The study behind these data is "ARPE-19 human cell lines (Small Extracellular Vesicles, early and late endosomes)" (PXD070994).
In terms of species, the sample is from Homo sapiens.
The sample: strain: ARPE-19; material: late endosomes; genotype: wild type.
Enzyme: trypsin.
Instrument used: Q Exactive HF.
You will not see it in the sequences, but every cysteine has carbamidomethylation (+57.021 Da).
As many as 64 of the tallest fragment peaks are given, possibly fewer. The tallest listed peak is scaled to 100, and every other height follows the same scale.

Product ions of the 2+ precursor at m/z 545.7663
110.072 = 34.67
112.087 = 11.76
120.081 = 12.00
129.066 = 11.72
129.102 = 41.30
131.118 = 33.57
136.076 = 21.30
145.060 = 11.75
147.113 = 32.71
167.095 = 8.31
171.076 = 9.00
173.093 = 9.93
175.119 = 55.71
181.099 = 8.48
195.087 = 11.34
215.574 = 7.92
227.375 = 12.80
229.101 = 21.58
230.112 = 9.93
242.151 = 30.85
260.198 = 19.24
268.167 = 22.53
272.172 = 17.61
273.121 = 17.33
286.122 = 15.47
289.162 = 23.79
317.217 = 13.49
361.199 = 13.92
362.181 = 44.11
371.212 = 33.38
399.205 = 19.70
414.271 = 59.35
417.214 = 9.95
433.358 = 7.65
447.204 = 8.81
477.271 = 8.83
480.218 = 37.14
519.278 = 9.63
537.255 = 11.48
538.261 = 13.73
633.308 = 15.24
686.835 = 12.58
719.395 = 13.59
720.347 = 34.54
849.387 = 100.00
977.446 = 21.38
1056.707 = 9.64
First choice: IQESNGTWR (prob. 0.99)
Mass error: -2.1 ppm; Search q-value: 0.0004; Protein: Synaptotagmin-like protein 4 (SYTL4, Q96C24); Species: Homo sapiens; Neutral mass: 1089.518 Da
Marked peaks:
110.072 = 34.67 <unassigned>
112.087 = 11.76 <R-17 immonium>
120.081 = 12.00 <unassigned>
129.066 = 11.72 <unassigned>
129.102 = 41.30 <unassigned>
131.118 = 33.57 <unassigned>
136.076 = 21.30 <unassigned>
145.060 = 11.75 <unassigned>
147.113 = 32.71 <unassigned>
167.095 = 8.31 <unassigned>
171.076 = 9.00 <unassigned>
173.093 = 9.93 <unassigned>
175.119 = 55.71 <y1>
181.099 = 8.48 <unassigned>
195.087 = 11.34 <unassigned>
215.574 = 7.92 <unassigned>
227.375 = 12.80 <unassigned>
229.101 = 21.58 <unassigned>
230.112 = 9.93 <unassigned>
242.151 = 30.85 <b2>
260.198 = 19.24 <unassigned>
268.167 = 22.53 <unassigned>
272.172 = 17.61 <unassigned>
273.121 = 17.33 <NGT internal>
286.122 = 15.47 <unassigned>
289.162 = 23.79 <unassigned>
317.217 = 13.49 <unassigned>
361.199 = 13.92 <y2>
362.181 = 44.11 <unassigned>
371.212 = 33.38 <unassigned>
399.205 = 19.70 <unassigned>
414.271 = 59.35 <unassigned>
417.214 = 9.95 <unassigned>
433.358 = 7.65 <unassigned>
447.204 = 8.81 <unassigned>
477.271 = 8.83 <unassigned>
480.218 = 37.14 <y8-18(2+)>
519.278 = 9.63 <unassigned>
537.255 = 11.48 <precursor-17(2+)>
538.261 = 13.73 <unassigned>
633.308 = 15.24 <y5>
686.835 = 12.58 <unassigned>
719.395 = 13.59 <unassigned>
720.347 = 34.54 <y6>
849.387 = 100.00 <y7>
977.446 = 21.38 <y8>
1056.707 = 9.64 <unassigned>